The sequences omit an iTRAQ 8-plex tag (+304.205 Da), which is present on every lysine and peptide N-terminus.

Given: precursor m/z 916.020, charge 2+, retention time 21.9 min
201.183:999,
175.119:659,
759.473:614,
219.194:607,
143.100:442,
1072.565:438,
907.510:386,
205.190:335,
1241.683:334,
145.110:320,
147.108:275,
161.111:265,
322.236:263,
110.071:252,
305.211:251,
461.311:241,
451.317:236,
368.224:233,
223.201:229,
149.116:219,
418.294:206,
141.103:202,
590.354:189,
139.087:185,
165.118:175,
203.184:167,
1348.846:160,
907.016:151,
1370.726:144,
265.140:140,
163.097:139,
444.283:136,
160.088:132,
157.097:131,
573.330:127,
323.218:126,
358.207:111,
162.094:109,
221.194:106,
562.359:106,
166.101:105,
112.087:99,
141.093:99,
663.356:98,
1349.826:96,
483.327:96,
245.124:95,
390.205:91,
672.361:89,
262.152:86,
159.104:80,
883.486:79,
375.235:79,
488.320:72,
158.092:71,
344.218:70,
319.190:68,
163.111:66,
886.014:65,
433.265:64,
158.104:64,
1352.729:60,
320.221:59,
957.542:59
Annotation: 175.119 y1, 262.152 y2, 375.235 y3, 488.320 y4, 759.473 y7, 1241.683 y12, 1370.726 y13, 461.311 b1, 590.354 b2, 957.542 b6, 1072.565 b7, 672.361 b10^2, 158.092 y1-17, 245.124 y2-17, 358.207 y3-17, 1352.729 y13-18, 573.330 b2-17, 663.356 b10-18^2, 562.359 a2, 907.016 prec-18^2, 907.510 prec-17^2, 112.087 immonium R-17, 305.211 cleaved tag
ID: REPVGNDVATILSR
ID confidence: confident, 99%
Molecular formula: C71[13C]7H135N24[15N]O25; Calculated monoisotopic mass: 1830.0266 Da; Share of listed intensity explained: 37%; Cleavages seen: 8 of 13; Observed mass: 1830.025 Da

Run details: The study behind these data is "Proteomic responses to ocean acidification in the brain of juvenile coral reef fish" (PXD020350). The sample analysed here came from Acanthochromis polyacanthus. Experimental condition: material: whole brain; time: juvenile, 5 weeks old; extract: protein, tryptic peptides, SCX fractionated; mixed channels: control and elevated CO2 (short-term, long-term, inter-generational) for sensitive and tolerant parental phenotypes. Digestion: trypsin. Source instrument: Q Exactive HF.